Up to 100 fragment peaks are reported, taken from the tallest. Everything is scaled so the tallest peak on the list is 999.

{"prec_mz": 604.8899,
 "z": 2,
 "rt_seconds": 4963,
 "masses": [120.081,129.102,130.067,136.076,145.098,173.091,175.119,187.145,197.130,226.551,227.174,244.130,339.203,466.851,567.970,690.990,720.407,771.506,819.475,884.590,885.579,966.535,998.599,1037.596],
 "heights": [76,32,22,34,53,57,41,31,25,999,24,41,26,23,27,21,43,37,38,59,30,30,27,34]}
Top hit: VPQLLLIVSAR, strong
Mods: none
Molecular formula: C56H101N15O14
Monoisotopic mass: 1207.7652 Da
Precursor error: +0.0 ppm
Bond coverage: 4 of 10
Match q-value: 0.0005
Residues the ladder does not order: V1-P2, L5-A10
Labelled peaks:
y_1: 175.119
b_2: 197.130
y_7: 771.506
y_8: 884.590

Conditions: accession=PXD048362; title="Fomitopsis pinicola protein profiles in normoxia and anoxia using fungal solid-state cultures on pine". Sample source (organism): Fomitopsis pinicola. Protease: trypsin. Mass spectrometer used: Orbitrap Exploris 480.